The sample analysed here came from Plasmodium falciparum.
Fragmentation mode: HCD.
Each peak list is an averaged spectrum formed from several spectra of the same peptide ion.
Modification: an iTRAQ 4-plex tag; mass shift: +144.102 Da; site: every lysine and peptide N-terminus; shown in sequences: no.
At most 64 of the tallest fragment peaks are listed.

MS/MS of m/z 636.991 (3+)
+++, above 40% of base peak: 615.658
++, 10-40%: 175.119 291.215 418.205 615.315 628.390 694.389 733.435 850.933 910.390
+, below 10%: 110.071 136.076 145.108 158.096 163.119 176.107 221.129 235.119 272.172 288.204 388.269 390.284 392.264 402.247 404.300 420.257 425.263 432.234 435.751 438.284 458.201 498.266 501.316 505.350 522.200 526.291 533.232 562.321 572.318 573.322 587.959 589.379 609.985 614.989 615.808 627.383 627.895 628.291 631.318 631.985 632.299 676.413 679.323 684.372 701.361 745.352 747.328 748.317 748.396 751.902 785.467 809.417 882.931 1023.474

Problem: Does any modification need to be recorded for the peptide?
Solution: The answer is yes: oxidation on M1.

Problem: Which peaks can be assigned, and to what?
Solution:
291.215,y1 +K
420.257,y2 +E
573.322,y8 2+
694.389,y10 2+ +IE
751.902,y11 2+ +D
809.417,y12 2+ +D
522.200,b3 +M(+15.99)DD
745.352,b11 2+
402.247,y2-H2O
458.201,b3-CH4SO
679.323,b10-NH3 2+
615.658,prec-CH4SO 3+
631.318,prec-NH3 3+
145.108,cleaved tag

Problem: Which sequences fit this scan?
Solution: M(+15.99)DDIENIINRDEK - 99%

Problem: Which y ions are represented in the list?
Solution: y1, y2, y8, y10, y11 and y12.

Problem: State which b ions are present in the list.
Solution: b3 and b11.